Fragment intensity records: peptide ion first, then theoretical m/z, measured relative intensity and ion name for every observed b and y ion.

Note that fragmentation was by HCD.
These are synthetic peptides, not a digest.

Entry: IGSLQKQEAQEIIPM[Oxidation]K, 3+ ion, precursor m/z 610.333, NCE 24
- (147.113, 4) "y1"
- (171.113, 14) "b2"
- (258.145, 11) "b3"
- (294.148, 3) "y2"
- (309.188, 1) "y5++"
- (371.229, 5) "b4"
- (373.709, 1) "y6++"
- (378.224, 3) "b7++"
- (391.201, 100) "y3"
- (437.739, 11) "y7++"
- (442.745, 12) "b8++"
- (473.257, 4) "y8++"
- (478.264, 20) "b9++"
- (499.287, 12) "b5"
- (504.285, 33) "y4"
- (542.293, 30) "b10++"
- (601.808, 3) "y10++"
- (606.815, 63) "b11++"
- (617.369, 37) "y5"
- (627.382, 3) "b6"
- (663.357, 30) "b12++"
- (665.855, 18) "y11++"
- (719.899, 10) "b13++"
- (729.885, 22) "y12++"
- (746.412, 46) "y6"
- (755.441, 5) "b7"
- (786.427, 11) "y13++"
- (829.943, 34) "y14++"
- (841.943, 2) "b15++"
- (858.453, 74) "y15++"
- (874.470, 25) "y7"
- (884.484, 10) "b8"
- (945.507, 6) "y8"
- (955.521, 19) "b9"
- (1074.550, 2) "y9"
- (1083.579, 3) "b10"
- (1202.609, 2) "y10"
- (1212.622, 4) "b11"
- (1325.706, 5) "b12"
- (1438.790, 1) "b13"

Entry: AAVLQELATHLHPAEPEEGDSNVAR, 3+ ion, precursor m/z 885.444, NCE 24
- (143.081, 6) "b2"
- (175.119, 4) "y1"
- (242.150, 65) "b3"
- (355.234, 18) "b4"
- (483.293, 11) "b5"
- (537.247, 17) "y10++"
- (546.299, 17) "y5"
- (601.768, 2) "y11++"
- (612.335, 13) "b6"
- (642.857, 40) "b12++"
- (661.326, 1) "y6"
- (685.813, 100) "y13++"
- (691.383, 3) "b13++"
- (718.348, 11) "y7"
- (725.419, 9) "b7"
- (726.902, 13) "b14++"
- (754.342, 15) "y14++"
- (791.423, 73) "b15++"
- (796.456, 7) "b8"
- (810.884, 13) "y15++"
- (847.390, 6) "y8"
- (879.414, 36) "y16++"
- (897.504, 5) "b9"
- (904.471, 5) "b17++"
- (929.938, 35) "y17++"
- (965.456, 57) "y18++"
- (968.992, 7) "b18++"
- (976.433, 1) "y9"
- (997.503, 2) "b19++"
- (1021.998, 48) "y19++"
- (1034.563, 5) "b10"
- (1055.016, 8) "b20++"
- (1073.486, 69) "y10"
- (1086.519, 58) "y20++"
- (1147.647, 12) "b11"
- (1150.549, 56) "y21++"
- (1202.528, 10) "y11"
- (1207.091, 27) "y22++"
- (1240.606, 2) "b24++"
- (1256.625, 3) "y23++"
- (1273.566, 3) "y12"
- (1284.706, 38) "b12"
- (1370.618, 38) "y13"
- (1507.677, 5) "y14"
- (1581.838, 4) "b15"
- (1620.761, 2) "y15"

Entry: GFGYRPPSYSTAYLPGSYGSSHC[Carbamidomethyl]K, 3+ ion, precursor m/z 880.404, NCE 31
- (147.113, 12) "y1"
- (307.143, 9) "y2"
- (444.202, 5) "y3"
- (513.246, 9) "b9++"
- (531.234, 12) "y4"
- (540.232, 40) "y10++"
- (596.774, 5) "y11++"
- (607.285, 6) "b11++"
- (642.804, 17) "b12++"
- (675.288, 10) "y6"
- (724.336, 13) "b13++"
- (780.878, 8) "b14++"
- (838.351, 11) "y7"
- (862.421, 13) "b8"
- (925.383, 7) "y8"
- (982.405, 20) "y9"
- (1025.484, 7) "b9"
- (1079.458, 100) "y10"
- (1112.516, 5) "b10"
- (1192.542, 8) "y11"
- (1284.601, 18) "b12"
- (1355.605, 6) "y12"
- (1447.664, 18) "b13"
- (1560.748, 13) "b14"

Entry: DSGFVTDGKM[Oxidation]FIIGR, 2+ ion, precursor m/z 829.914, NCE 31
- (175.119, 13) "y1"
- (203.066, 9) "b2"
- (232.140, 44) "y2"
- (260.088, 37) "b3"
- (345.224, 41) "y3"
- (407.156, 100) "b4"
- (458.309, 16) "y4"
- (469.268, 7) "y8++"
- (506.225, 31) "b5"
- (526.781, 5) "y9++"
- (577.305, 45) "y10++"
- (605.377, 22) "y5"
- (607.272, 13) "b6"
- (626.840, 44) "y11++"
- (700.374, 18) "y12++"
- (722.299, 8) "b7"
- (728.884, 27) "y13++"
- (752.412, 24) "y6"
- (772.401, 37) "y14++"
- (880.507, 7) "y7"
- (937.529, 50) "y8"
- (1052.556, 44) "y9"
- (1054.451, 3) "b10"
- (1153.603, 99) "y10"
- (1252.672, 39) "y11"
- (1314.604, 5) "b12"

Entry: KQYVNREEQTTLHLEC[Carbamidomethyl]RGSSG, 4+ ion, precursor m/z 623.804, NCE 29
- (163.071, 5) "y2"
- (257.161, 4) "b2"
- (433.195, 6) "y8++"
- (463.226, 3) "y5"
- (501.725, 27) "y9++"
- (543.278, 16) "b13+++"
- (558.267, 7) "y10++"
- (608.791, 3) "y11++"
- (658.641, 6) "y17+++"
- (689.341, 8) "b11++"
- (691.664, 11) "y18+++"
- (745.884, 15) "b12++"
- (746.019, 80) "y19+++"
- (752.299, 28) "y7"
- (777.382, 5) "b19+++"
- (788.705, 100) "y20+++"
- (814.413, 10) "b13++"
- (865.383, 37) "y8"
- (987.458, 8) "y17++"

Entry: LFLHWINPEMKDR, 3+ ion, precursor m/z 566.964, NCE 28
- (175.119, 26) "y1"
- (261.160, 51) "b2"
- (275.144, 11) "y4++"
- (290.146, 7) "y2"
- (374.244, 6) "b3"
- (388.192, 100) "y6++"
- (418.241, 22) "y3"
- (445.213, 17) "y7++"
- (462.758, 15) "b7++"
- (501.755, 16) "y8++"
- (511.303, 19) "b4"
- (549.281, 78) "y4"
- (594.795, 57) "y9++"
- (641.326, 4) "b10++"
- (663.325, 91) "y10++"
- (678.324, 14) "y5"
- (697.382, 22) "b5"
- (719.867, 63) "y11++"
- (762.887, 5) "b12++"
- (775.377, 75) "y6"
- (793.401, 21) "y12++"
- (810.466, 23) "b6"
- (889.420, 21) "y7"
- (924.509, 42) "b7"
- (1002.504, 16) "y8"
- (1150.604, 7) "b9"
- (1188.583, 12) "y9"

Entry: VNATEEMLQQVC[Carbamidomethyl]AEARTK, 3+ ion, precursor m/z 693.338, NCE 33
- (147.113, 5) "y1"
- (214.119, 98) "b2"
- (248.160, 6) "y2"
- (285.156, 23) "b3"
- (338.193, 1) "y6++"
- (386.203, 2) "b4"
- (404.262, 11) "y3"
- (418.208, 7) "y7++"
- (467.742, 2) "y8++"
- (475.299, 32) "y4"
- (515.246, 1) "b5"
- (531.772, 4) "y9++"
- (595.801, 10) "y10++"
- (604.341, 19) "y5"
- (652.343, 18) "y11++"
- (675.378, 33) "y6"
- (717.863, 20) "y12++"
- (775.329, 4) "b7"
- (782.385, 27) "y13++"
- (835.409, 100) "y7"
- (846.906, 36) "y14++"
- (888.413, 5) "b8"
- (897.430, 40) "y15++"
- (932.948, 38) "y16++"
- (934.477, 55) "y8"
- (989.970, 19) "y17++"
- (1062.536, 53) "y9"
- (1190.595, 36) "y10"
- (1303.679, 15) "y11"
- (1434.719, 7) "y12"

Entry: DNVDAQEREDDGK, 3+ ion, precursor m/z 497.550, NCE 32
- (147.113, 9) "y1"
- (204.134, 55) "y2"
- (230.077, 60) "b2"
- (319.161, 18) "y3"
- (329.146, 2) "b3"
- (360.170, 2) "y6++"
- (424.691, 8) "y7++"
- (434.188, 3) "y4"
- (488.720, 13) "y8++"
- (524.239, 91) "y9++"
- (529.231, 1) "b9++"
- (563.231, 1) "y5"
- (581.752, 100) "y10++"
- (586.744, 4) "b10++"
- (631.286, 51) "y11++"
- (719.332, 4) "y6"
- (848.374, 6) "y7"
- (976.433, 4) "y8"
- (1047.470, 2) "y9"
- (1162.497, 1) "y10"

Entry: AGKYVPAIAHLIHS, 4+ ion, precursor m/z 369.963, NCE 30
- (106.050, 14) "y1"
- (129.066, 11) "b2"
- (235.142, 36) "y4++"
- (243.109, 100) "y2"
- (257.161, 34) "b3"
- (303.672, 44) "y5++"
- (308.676, 4) "b6++"
- (320.187, 55) "y9+++"
- (339.190, 49) "y6++"
- (356.193, 30) "y3"
- (395.732, 32) "y7++"
- (420.224, 71) "b4"
- (431.251, 63) "y8++"
- (469.270, 35) "y13+++"
- (469.277, 35) "y4"
- (479.777, 64) "y9++"
- (519.293, 71) "b5"
- (606.336, 39) "y5"
- (616.345, 5) "b6"
- (677.373, 65) "y6"
- (790.457, 26) "y7"
- (861.494, 18) "y8"

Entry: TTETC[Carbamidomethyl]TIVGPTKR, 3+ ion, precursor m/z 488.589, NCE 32
- (175.119, 5) "y1"
- (203.103, 34) "b2"
- (251.161, 8) "y4++"
- (279.672, 15) "y5++"
- (303.214, 2) "y2"
- (329.206, 13) "y6++"
- (332.145, 4) "b3"
- (385.748, 2) "y7++"
- (404.262, 2) "y3"
- (433.193, 3) "b4"
- (436.272, 5) "y8++"
- (501.314, 25) "y4"
- (516.287, 21) "y9++"
- (558.336, 100) "y5"
- (566.811, 37) "y10++"
- (631.332, 46) "y11++"
- (657.404, 87) "y6"
- (681.856, 18) "y12++"
- (694.271, 3) "b6"
- (770.488, 15) "y7"
- (871.536, 14) "y8"
- (1031.567, 5) "y9"
- (1132.614, 3) "y10"

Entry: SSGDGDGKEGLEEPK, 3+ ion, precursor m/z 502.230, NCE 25
- (147.113, 2) "y1"
- (175.071, 21) "b2"
- (232.093, 1) "b3"
- (244.166, 9) "y2"
- (401.203, 1) "y7++"
- (493.761, 13) "y9++"
- (519.168, 1) "b6"
- (551.275, 3) "y10++"
- (579.786, 17) "y11++"
- (631.263, 2) "b13++"
- (637.299, 13) "y12++"
- (665.810, 100) "y13++"
- (672.356, 3) "y6"
- (709.326, 24) "y14++"
- (801.399, 4) "y7"

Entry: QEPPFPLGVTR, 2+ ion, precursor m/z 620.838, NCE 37
- (175.119, 10) "y1"
- (276.167, 7) "y2"
- (321.700, 11) "y6++"
- (432.257, 11) "y4"
- (443.761, 8) "y8++"
- (492.287, 51) "y9++"
- (642.393, 100) "y6"
- (789.462, 13) "y7"
- (886.515, 41) "y8"

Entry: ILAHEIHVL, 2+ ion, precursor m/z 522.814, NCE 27
- (132.102, 10) "y1"
- (227.175, 38) "b2"
- (231.170, 24) "y2"
- (298.213, 5) "b3"
- (368.229, 9) "y3"
- (374.211, 18) "y6++"
- (407.732, 100) "b7++"
- (409.730, 49) "y7++"
- (435.271, 4) "b4"
- (457.266, 56) "b8++"
- (466.272, 47) "y8++"
- (481.313, 7) "y4"
- (564.314, 10) "b5"
- (610.356, 11) "y5"
- (677.398, 12) "b6"
- (747.415, 19) "y6"
- (814.457, 38) "b7"
- (818.452, 48) "y7"
- (931.536, 8) "y8"